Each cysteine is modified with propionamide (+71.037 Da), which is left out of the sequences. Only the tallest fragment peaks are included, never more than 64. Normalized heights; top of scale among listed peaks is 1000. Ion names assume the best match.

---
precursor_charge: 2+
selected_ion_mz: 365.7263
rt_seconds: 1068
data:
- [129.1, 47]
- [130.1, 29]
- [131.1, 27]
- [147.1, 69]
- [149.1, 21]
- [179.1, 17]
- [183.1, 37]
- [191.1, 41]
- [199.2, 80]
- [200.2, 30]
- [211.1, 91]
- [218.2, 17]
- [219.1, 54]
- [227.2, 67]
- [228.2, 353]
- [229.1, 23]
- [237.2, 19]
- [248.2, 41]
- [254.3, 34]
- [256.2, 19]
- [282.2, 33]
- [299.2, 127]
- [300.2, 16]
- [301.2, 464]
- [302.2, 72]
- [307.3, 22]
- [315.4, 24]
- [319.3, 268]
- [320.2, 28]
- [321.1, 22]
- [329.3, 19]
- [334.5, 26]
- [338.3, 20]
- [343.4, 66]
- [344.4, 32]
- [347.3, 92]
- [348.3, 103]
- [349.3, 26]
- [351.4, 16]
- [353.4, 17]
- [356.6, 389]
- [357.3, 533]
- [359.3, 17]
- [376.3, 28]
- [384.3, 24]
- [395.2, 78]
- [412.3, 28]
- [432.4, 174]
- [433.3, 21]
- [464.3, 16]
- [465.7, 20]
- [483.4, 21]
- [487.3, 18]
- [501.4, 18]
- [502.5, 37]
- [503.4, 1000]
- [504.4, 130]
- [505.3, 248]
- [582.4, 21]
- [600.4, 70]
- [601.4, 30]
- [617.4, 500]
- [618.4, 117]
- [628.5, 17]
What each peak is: y(1)-H2O = 129.1; y(1) = 147.1; b(2)-NH3 = 211.1; b(2) = 228.2; y(2) = 248.2; b(3)-NH3 = 282.2; b(3) = 299.2; y(3)-H2O = 301.2; y(3) = 319.3; p-H2O++ = 356.6; b(4)-NH3 = 395.2; b(4) = 412.3; y(4) = 432.4; y(4) M+1 = 433.3; b(5) = 483.4; y(5) = 503.4; y(5) M+1 = 504.4; y(6)-NH3 = 600.4; y(6)-NH3 M+1 = 601.4; y(6) = 617.4; y(6) M+1 = 618.4
Putative peptide: INAIATK
Probability correct: 99%
Theoretical neutral mass: 729.4385 Da
Precursor mass error: -0.6 ppm
Share of listed intensity explained: 66%
Bond coverage: 6 of 6
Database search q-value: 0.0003
Taxon: Clostridioides difficile

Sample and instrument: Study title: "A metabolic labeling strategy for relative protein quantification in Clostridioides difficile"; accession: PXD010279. Taxon: Clostridioides difficile 630. Conditions of this sample: strain: 630Δerm; material: cells; extract: cytosolic protein fraction; medium: brain heart infusion (BHI) complex medium; time: late exponential phase; internal standard: 15N-labelled cells grown on 15N-CDCM. Proteolysis: trypsin. Setup: LTQ Orbitrap Velos, CID. MS2 resolution: low (0.5 m/z tolerance).